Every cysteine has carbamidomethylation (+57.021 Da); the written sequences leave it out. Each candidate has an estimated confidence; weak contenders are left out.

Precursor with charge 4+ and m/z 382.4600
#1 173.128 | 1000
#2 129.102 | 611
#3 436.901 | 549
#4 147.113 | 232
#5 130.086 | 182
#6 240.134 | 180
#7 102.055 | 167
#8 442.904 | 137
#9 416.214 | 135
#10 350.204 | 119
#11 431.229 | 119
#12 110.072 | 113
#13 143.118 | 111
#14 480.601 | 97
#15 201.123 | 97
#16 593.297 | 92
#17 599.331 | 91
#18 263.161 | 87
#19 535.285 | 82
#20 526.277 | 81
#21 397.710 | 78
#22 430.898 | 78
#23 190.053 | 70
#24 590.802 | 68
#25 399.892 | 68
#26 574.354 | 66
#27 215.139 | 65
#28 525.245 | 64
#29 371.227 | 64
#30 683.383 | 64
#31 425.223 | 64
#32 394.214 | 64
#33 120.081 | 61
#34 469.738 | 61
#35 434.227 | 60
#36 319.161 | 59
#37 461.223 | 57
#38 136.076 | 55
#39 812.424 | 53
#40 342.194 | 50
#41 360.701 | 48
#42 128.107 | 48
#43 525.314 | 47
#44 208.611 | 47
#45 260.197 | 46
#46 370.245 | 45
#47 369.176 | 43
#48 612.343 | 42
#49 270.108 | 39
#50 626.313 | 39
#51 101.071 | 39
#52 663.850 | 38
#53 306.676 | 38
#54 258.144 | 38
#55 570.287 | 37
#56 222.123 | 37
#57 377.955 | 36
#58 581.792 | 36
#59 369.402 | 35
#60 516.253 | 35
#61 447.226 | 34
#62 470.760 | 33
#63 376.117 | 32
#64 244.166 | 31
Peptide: SLEKEKEASHQLK
Probability correct: 99%
Next best: none
Modifications: none; Formula: C65H111N19O23; Theoretical neutral mass: 1525.8100 Da; Error: +0.6 ppm; Explained intensity: 64%; Bonds covered: 12 of 12; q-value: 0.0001; Protein match: Early endosome antigen 1 (EEA1, Q15075); Order taken from the database: none
Peak assignments: 147.113: y1, 260.197: y2, 525.314: y4, 263.161: y4++, 612.343: y5, 306.676: y5++, 683.383: y6, 342.194: y6++, 812.424: y7, 470.760: y8++, 535.285: y9++, 599.331: y10++, 399.892: y10+++, 663.850: y11++, 442.904: y11+++, 480.601: y12+++, 360.701: y12++++, 201.123: b2, 570.287: b10++, 129.102: y1-H2O, 130.086: y1-NH3, 370.245: y3-H2O, 371.227: y3-NH3, 397.710: y7-H2O++, 526.277: y9-H2O++, 173.128: a2, 377.955: precursor-H2O++++, 240.134: internal EK-H2O, 258.144: internal EK, 416.214: internal KEAS, 101.071: immonium Q, 102.055: immonium E, 110.072: immonium H

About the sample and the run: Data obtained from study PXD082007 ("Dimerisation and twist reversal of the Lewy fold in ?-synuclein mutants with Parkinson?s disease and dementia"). The biological source of the sample is Homo sapiens. Conditions of this sample: material: brain; extract: sarkosyl-insoluble fraction; method: label-free LC-MS/MS, Q Exactive Plus. Cleavage enzyme: trypsin. Tandem mass spectra were obtained by HCD.